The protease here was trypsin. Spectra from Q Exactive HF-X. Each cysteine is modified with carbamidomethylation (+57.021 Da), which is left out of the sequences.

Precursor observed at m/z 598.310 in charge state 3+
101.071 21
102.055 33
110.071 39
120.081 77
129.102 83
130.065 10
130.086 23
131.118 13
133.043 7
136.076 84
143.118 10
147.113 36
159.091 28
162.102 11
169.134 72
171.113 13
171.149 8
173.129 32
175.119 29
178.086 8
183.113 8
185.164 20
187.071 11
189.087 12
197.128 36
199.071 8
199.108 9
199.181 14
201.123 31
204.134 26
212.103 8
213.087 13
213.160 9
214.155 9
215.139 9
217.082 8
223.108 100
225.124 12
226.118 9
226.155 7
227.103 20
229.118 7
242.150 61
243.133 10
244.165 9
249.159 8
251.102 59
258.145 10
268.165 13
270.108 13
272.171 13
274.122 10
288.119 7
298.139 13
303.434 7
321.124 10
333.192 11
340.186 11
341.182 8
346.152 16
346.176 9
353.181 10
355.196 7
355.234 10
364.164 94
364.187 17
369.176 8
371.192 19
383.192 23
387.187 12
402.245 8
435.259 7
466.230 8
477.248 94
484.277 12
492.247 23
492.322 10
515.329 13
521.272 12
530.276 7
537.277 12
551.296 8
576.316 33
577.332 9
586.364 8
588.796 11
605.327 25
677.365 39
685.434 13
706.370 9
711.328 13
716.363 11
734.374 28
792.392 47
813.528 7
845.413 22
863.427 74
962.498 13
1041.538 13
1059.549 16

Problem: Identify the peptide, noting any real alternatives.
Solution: SYIQLEPVADTVICGK (prob. 99%)

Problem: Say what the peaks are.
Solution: imm. Q = 101.071 | imm. E = 102.055 | y1-H2O = 129.102 | y1-NH3 = 130.086 | imm. C(cam) = 133.043 | imm. Y = 136.076 | internal VA-CO = 143.118 | y1 = 147.113 | internal PV-CO = 169.134 | internal VA = 171.113 | internal TV-CO = 173.129 | internal TV-H2O = 183.113 | internal VI-CO = 185.164 | internal AD = 187.071 | internal DT-CO = 189.087 | internal PV = 197.128 | internal DT-H2O = 199.071 | internal EP-CO = 199.108 | internal TV = 201.123 | y2 = 204.134 | internal VI = 213.160 | internal IQ-CO = 214.155 | internal LE-CO = 215.139 | internal DT = 217.082 | a2 = 223.108 | internal LE-H2O = 225.124 | internal EP = 227.103 | internal IQ = 242.150 | internal LE = 243.133 | b2 = 251.102 | internal PVA = 268.165 | internal ADT-H2O = 270.108 | internal IC = 274.122 | internal ADT = 288.119 | internal LEP = 340.186 | y3-H2O = 346.152 | b3-H2O = 346.176 | internal QLE-H2O = 353.181 | internal IQL = 355.234 | y3 = 364.164 | b3 = 364.187 | internal QLE = 371.192 | internal PVAD = 383.192 | internal VADT = 387.187 | y4 = 477.248 | internal IQLE = 484.277 | b4 = 492.247 | y10-H2O++ = 521.272 | y10++ = 530.276 | y5 = 576.316 | a5 = 577.332 | b5 = 605.327 | y6 = 677.365 | y13-H2O++ = 706.370 | b6-H2O = 716.363 | b6 = 734.374 | y7 = 792.392 | y8-H2O = 845.413 | y8 = 863.427 | y9 = 962.498 | y10-H2O = 1041.538 | y10 = 1059.549

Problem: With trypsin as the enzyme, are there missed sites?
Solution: None present.

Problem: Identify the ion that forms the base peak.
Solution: The peak at m/z 223.108 is assigned to a2, which represents the first 2 residues (SY), charge 1+, minus CO.